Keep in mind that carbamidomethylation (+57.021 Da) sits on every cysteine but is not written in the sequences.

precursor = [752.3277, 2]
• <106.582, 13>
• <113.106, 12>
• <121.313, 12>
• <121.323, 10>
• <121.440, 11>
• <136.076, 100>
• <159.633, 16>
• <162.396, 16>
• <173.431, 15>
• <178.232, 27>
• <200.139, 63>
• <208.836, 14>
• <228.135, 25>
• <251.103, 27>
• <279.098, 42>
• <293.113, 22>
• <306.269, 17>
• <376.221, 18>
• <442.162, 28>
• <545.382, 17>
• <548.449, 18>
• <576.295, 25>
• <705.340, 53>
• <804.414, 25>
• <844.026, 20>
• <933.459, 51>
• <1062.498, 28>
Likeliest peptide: YDYEEVEAEGATK
Probability correct: 0.99
Calculated mass: 1502.6413 Da; Mass error: -0.3 ppm; Share of listed intensity explained: 58%; Cleavages seen: 7 of 12; Stretches of unproven order: Y1-D2, A8-E9, G10-K13
What each peak is:
• <106.582, 13> unknown
• <113.106, 12> unknown
• <121.313, 12> unknown
• <121.323, 10> unknown
• <121.440, 11> unknown
• <136.076, 100> Y immonium
• <159.633, 16> unknown
• <162.396, 16> unknown
• <173.431, 15> unknown
• <178.232, 27> unknown
• <200.139, 63> unknown
• <208.836, 14> unknown
• <228.135, 25> unknown
• <251.103, 27> a2
• <279.098, 42> b2
• <293.113, 22> internal YE
• <306.269, 17> unknown
• <376.221, 18> y4
• <442.162, 28> b3
• <545.382, 17> unknown
• <548.449, 18> unknown
• <576.295, 25> y6
• <705.340, 53> y7
• <804.414, 25> y8
• <844.026, 20> unknown
• <933.459, 51> y9
• <1062.498, 28> y10

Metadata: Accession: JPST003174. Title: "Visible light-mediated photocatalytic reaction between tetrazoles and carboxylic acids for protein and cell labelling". Protease: trypsin. Fragmentation: HCD.